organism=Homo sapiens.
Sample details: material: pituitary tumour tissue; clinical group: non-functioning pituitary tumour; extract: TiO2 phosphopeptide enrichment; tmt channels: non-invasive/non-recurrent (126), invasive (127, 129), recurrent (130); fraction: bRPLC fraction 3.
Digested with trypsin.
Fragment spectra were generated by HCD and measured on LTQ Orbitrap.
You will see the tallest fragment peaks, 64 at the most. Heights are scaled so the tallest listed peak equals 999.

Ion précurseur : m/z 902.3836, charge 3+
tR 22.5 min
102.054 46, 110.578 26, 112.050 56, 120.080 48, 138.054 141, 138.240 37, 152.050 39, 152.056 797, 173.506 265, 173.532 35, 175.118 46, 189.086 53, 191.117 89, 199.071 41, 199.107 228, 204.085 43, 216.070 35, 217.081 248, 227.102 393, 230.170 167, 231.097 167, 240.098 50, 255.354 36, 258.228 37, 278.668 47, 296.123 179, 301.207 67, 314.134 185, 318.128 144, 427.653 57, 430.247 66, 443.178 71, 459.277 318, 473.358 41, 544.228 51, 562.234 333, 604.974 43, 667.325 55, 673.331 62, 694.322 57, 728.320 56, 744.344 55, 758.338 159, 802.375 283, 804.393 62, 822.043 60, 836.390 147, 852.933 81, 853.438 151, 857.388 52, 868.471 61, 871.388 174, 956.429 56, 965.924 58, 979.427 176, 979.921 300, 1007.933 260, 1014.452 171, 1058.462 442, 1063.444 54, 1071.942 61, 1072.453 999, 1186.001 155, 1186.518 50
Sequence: (tmt)-AEGEGEPDSEREPESEGEPESET
Confidence: probable
Modifications: a TMT 6/10/11-plex tag on the N-terminus
Formula: C105[13C]4H166N27[15N]O52
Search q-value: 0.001
Species: Homo sapiens
Fragment assignments:
102.054 46 y1-H2O+, 110.578 26 unknown, 112.050 56 unknown, 120.080 48 unknown, 138.054 141 unknown, 138.240 37 unknown, 152.050 39 unknown, 152.056 797 unknown, 173.506 265 unknown, 173.532 35 unknown, 175.118 46 unknown, 189.086 53 unknown, 191.117 89 unknown, 199.071 41 unknown, 199.107 228 unknown, 204.085 43 unknown, 216.070 35 unknown, 217.081 248 unknown, 227.102 393 unknown, 230.170 167 cleaved tag, 231.097 167 y2-H2O+, 240.098 50 unknown, 255.354 36 unknown, 258.228 37 unknown, 278.668 47 unknown, 296.123 179 PES-H2O internal, 301.207 67 b1+, 314.134 185 PES internal, 318.128 144 y3-H2O+, 427.653 57 unknown, 430.247 66 b2+, 443.178 71 EPES internal, 459.277 318 a3+, 473.358 41 unknown, 544.228 51 y5-H2O+, 562.234 333 y5+, 604.974 43 unknown, 667.325 55 unknown, 673.331 62 b5+, 694.322 57 unknown, 728.320 56 unknown, 744.344 55 unknown, 758.338 159 b12++, 802.375 283 b6+, 804.393 62 unknown, 822.043 60 unknown, 836.390 147 unknown, 852.933 81 unknown, 853.438 151 unknown, 857.388 52 unknown, 868.471 61 unknown, 871.388 174 b14++, 956.429 56 unknown, 965.924 58 unknown, 979.427 176 b16++, 979.921 300 b16++ isotope, 1007.933 260 b17++, 1014.452 171 b8+, 1058.462 442 unknown, 1063.444 54 b18-H2O++, 1071.942 61 unknown, 1072.453 999 b18++, 1186.001 155 unknown, 1186.518 50 unknown